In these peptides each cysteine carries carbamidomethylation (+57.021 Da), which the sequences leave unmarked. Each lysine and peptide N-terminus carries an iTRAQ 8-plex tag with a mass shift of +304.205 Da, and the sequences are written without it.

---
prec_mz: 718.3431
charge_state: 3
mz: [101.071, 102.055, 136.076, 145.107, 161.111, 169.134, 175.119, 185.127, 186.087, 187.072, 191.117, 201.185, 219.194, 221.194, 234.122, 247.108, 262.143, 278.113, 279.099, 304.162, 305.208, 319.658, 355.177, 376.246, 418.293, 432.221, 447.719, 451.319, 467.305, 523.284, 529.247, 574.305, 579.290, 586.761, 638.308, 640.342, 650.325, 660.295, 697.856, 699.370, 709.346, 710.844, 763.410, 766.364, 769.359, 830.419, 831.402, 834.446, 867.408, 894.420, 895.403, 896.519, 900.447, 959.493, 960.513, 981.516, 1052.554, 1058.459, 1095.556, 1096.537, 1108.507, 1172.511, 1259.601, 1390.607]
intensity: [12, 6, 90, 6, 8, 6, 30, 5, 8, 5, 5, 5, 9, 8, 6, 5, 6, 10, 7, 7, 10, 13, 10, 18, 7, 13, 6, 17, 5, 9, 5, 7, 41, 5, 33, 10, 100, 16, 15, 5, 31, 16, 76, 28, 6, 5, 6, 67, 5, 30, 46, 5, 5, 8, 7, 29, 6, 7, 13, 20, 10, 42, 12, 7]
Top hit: AM(+15.99)DAGQYN(+0.98)FAIAFQER 0.95
Monoisotopic mass: 2152.0202 Da; Mass error: -5.9 ppm; Share of listed intensity explained: 67%; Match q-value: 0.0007; Protein's organism: Phaeodactylum tricornutum; Precursor neutral mass: 2152.007 Da
Ions assigned:
ion	m/z
y5	650.33
immonium Y	136.08
y6	763.41
y7	834.45
b8	1172.51
y4	579.29
b3	638.31
b4	709.35
b6	894.42
y1	175.12
y8	981.52
b5	766.36
y9	1096.54
b1	376.25
y3	432.22
y10	1259.60
immonium Q	101.07
b2	523.28
internal-GQ	186.09
b10	1390.61
y2	304.16
internal-YN(+0.98)	279.10
immonium E	102.06
internal-DA	187.07
internal-AI	185.13

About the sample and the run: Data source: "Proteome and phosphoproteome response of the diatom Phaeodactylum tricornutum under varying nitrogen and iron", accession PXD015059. Organism of origin: Phaeodactylum tricornutum. Sample conditions: material: cells. Digestion protease: trypsin. Instrument = LTQ Orbitrap Velos.